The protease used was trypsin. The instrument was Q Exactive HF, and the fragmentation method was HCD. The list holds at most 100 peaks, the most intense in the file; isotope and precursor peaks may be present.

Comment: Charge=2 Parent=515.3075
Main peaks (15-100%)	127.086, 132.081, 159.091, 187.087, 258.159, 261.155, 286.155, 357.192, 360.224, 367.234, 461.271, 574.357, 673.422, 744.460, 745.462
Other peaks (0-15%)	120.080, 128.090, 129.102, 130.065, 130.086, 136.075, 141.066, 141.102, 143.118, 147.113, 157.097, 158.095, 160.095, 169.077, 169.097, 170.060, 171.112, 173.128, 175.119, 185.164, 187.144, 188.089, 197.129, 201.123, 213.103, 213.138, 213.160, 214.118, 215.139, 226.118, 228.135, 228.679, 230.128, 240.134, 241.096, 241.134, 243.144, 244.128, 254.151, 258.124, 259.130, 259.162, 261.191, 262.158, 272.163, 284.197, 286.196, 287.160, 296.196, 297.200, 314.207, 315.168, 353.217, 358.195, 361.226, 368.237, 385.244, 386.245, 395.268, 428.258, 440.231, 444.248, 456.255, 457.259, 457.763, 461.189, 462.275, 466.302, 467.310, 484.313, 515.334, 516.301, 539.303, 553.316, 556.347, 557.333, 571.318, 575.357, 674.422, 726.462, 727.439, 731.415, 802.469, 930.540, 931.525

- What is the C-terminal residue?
  The residue is lysine (K).

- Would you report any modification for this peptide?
  Modifications to report: none.

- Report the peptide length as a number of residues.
  Its length is 9 residues.

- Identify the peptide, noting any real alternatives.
  - VWAVITVNK 0.99

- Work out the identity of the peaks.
  129.102 (y1-H2O+); 130.086 (y1-NH3+); 143.118 (AV-CO internal); 147.113 (y1+); 159.091 (immonium W); 160.095 (immonium W M+1); 171.112 (AV internal); 173.128 (TV-CO internal); 185.164 (VI-CO internal); 187.144 (IT-CO internal); 197.129 (IT-H2O internal); 201.123 (TV internal); 213.160 (VI internal); 214.118 (VN internal); 215.139 (IT internal); 230.128 (WA-CO internal); 243.144 (y2-H2O+); 244.128 (y2-NH3+); 258.124 (WA internal); 258.159 (a2+); 259.130 (WA internal M+1); 259.162 (a2+ M+1); 261.155 (y2+); 262.158 (y2+ M+1); 284.197 (AVI internal); 286.155 (b2+); 287.160 (b2+ M+1); 296.196 (VIT-H2O internal); 297.200 (VIT-H2O internal M+1); 314.207 (VIT internal); 315.168 (TVN internal); 357.192 (b3+); 358.195 (b3+ M+1); 360.224 (y3+); 361.226 (y3+ M+1); 385.244 (AVIT internal); 386.245 (AVIT internal M+1); 444.248 (y4-NH3+); 456.255 (b4+); 457.259 (y8-NH3++); 457.763 (y8-NH3++ M+1); 461.271 (y4+); 462.275 (y4+ M+1); 556.347 (y5-H2O+); 557.333 (y5-NH3+); 574.357 (y5+); 575.357 (y5+ M+1); 673.422 (y6+); 674.422 (y6+ M+1); 727.439 (y7-NH3+); 744.460 (y7+); 745.462 (y7+ M+1); 930.540 (y8+)